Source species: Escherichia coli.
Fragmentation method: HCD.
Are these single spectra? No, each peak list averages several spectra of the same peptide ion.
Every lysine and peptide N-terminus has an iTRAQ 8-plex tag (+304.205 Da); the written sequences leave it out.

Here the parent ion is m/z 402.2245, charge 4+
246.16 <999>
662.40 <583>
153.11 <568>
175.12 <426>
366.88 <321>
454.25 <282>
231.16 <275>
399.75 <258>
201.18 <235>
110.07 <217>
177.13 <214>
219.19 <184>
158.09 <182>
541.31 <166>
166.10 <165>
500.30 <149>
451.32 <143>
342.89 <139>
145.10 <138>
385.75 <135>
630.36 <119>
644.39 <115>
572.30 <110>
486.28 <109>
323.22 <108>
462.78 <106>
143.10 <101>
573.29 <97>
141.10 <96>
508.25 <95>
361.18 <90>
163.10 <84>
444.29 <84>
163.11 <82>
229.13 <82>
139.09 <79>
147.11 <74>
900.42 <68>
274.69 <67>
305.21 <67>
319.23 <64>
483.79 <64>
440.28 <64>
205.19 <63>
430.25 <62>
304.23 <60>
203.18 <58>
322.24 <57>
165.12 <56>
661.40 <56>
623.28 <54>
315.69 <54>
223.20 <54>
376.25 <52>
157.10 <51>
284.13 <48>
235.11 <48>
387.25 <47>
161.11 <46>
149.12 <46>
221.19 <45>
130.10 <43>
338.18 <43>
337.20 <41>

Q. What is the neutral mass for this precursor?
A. In daltons, 1604.869, from (m/z − 1.00728) × 4.

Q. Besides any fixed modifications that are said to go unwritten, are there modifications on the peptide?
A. Nope.

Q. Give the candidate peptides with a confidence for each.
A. RPTRPADFDAR [secure]

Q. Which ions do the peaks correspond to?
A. 158.09 -> y1-NH3 | 175.12 -> y1 | 229.13 -> y2-NH3 | 231.16 -> b1++ | 246.16 -> y2 | 284.13 -> PAD internal | 305.21 -> whole tag | 361.18 -> y3 | 366.88 -> b7+++ | 399.75 -> b4-NH3++ | 454.25 -> b9+++ | 483.79 -> b6-NH3++ | 508.25 -> y4 | 541.31 -> b7-NH3++ | 573.29 -> y10++ | 623.28 -> y5

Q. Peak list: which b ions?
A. b1, b7 and b9.

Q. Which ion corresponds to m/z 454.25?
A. m/z 454.25, ion b9+++, the first 9 residues (RPTRPADFD), charge 3+.

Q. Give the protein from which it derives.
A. Glycine--tRNA ligase beta subunit (glyS, P00961), residues 553 to 563.